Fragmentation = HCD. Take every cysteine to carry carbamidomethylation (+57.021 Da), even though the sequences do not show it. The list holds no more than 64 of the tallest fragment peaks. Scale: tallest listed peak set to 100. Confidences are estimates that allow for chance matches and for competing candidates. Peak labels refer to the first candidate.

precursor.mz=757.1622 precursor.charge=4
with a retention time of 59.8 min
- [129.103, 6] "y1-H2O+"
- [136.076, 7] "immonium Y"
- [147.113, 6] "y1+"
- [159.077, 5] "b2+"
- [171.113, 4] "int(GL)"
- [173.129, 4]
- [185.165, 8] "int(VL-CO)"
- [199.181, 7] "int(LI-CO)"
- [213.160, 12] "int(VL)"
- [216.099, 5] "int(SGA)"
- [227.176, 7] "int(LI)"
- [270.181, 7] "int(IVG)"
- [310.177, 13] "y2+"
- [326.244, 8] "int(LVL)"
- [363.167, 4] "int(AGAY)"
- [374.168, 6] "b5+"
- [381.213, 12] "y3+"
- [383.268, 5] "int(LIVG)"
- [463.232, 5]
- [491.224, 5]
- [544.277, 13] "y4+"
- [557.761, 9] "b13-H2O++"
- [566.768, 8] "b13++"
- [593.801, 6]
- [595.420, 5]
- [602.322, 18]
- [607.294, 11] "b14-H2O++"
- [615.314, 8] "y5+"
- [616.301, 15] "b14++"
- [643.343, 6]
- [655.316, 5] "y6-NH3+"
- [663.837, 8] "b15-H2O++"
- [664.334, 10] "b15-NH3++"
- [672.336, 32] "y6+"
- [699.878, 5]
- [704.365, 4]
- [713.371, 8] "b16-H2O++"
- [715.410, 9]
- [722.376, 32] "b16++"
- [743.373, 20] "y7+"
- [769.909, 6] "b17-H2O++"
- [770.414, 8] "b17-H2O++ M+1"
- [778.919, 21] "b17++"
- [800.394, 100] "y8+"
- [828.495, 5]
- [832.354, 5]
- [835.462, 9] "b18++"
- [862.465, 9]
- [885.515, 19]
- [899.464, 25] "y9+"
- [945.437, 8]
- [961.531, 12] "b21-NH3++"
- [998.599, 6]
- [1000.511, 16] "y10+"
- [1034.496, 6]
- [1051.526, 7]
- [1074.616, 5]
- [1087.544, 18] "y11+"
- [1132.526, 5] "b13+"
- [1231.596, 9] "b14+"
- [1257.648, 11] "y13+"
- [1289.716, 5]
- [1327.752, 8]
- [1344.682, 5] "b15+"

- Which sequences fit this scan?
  {"ASSGASGGKIDNSVLVLIVGLSTVGAGAYAYK": 0.99}